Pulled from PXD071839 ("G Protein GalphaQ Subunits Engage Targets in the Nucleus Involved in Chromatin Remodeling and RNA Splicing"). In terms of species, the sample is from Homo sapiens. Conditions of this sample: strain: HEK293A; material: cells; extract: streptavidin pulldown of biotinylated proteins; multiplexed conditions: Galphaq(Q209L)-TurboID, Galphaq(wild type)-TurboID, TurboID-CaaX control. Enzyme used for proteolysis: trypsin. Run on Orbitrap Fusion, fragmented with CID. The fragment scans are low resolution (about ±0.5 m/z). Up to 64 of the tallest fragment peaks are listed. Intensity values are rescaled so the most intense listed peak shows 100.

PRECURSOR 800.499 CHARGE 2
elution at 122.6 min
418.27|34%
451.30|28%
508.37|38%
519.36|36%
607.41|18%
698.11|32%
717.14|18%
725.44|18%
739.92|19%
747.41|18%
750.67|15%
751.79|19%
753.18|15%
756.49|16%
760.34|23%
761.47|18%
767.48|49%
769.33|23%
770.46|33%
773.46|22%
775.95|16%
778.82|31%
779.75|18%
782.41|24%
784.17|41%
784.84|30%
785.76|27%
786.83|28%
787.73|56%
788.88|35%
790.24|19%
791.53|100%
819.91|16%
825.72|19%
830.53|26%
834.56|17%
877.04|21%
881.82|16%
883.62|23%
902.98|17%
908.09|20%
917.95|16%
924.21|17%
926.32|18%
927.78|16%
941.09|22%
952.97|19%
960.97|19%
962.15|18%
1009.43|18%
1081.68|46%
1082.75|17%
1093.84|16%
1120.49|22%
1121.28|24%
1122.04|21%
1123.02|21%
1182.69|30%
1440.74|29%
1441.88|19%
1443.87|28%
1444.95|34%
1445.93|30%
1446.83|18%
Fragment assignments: [(451.30, "y1"), (508.37, "y2"), (607.41, "y3"), (770.46, "y4"), (883.62, "y5"), (1081.68, "y7"), (1182.69, "y8"), (418.27, "b1"), (519.36, "b2"), (830.53, "b5"), (791.53, "p-18^2+"), (1082.75, "y7 isotope")]
Leading candidate: [+304.2071]-LTPTLYVGK[+304.2071]
P(correct): 0.99
Mods: a TMTpro tag on the N-terminus and a TMTpro tag on K9
Theoretical neutral mass: 1598.9893 Da
Share of listed intensity explained: 27%
Species: Homo sapiens
Neutral mass: 1598.983 Da